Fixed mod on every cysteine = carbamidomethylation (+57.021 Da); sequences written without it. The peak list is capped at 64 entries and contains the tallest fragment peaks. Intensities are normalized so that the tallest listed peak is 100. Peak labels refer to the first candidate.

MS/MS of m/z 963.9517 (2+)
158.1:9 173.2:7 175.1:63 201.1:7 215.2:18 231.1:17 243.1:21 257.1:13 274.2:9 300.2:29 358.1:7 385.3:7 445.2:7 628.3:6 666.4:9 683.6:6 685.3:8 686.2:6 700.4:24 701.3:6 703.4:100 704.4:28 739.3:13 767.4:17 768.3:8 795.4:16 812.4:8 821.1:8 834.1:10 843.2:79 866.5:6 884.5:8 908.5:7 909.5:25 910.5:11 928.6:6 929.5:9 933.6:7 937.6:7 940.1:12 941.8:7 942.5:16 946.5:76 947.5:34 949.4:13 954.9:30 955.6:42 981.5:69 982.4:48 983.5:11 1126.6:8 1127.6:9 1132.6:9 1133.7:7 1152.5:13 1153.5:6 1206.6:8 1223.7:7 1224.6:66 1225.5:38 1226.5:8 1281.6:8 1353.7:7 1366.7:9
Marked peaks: 158.1 = y1-NH3+, 175.1 = y1+, 215.2 = a2+, 243.1 = b2+, 274.2 = y2+, 300.2 = b3+, 385.3 = a4+, 445.2 = y4-NH3+, 628.3 = y6-H2O+, 703.4 = y7+, 704.4 = y7+ iso1, 767.4 = a8+, 795.4 = b8+, 834.1 = y17-H2O++, 843.2 = y17++, 866.5 = b9+, 928.6 = y9-H2O+, 929.5 = y9-NH3+, 946.5 = y9+, 947.5 = y9+ iso1, 954.9 = precursor-H2O++, 981.5 = b10+, 982.4 = b10+ iso1, 1132.6 = y11+, 1133.7 = y11+ iso1, 1206.6 = b12-H2O+, 1224.6 = b12+, 1225.5 = b12+ iso1, 1281.6 = b13+, 1353.7 = y13-NH3+
Candidate sequences: {"LEGLGSSEADQDGLASTVR + a sodium ion in place of a proton (+21.982 Da) (site open)": 0.90}
From protein: Cytoskeleton-associated protein 4 (CKAP4, Q07065)
Location: 455-473
Organism: Homo sapiens

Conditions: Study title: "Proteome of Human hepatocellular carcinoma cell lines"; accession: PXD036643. Sample source (organism): Homo sapiens. The sample: run type: fraction series; strain: HCCLM3; material: cultured cells; health: hepatocellular carcinoma; medium: DMEM with 10% fetal bovine serum; extract: whole-cell lysate tryptic peptides, high-pH reversed-phase fractionated; fraction: 2. Protease: trypsin. Instrument: Q Exactive HF, HCD. MS2 resolution: low (0.5 m/z tolerance).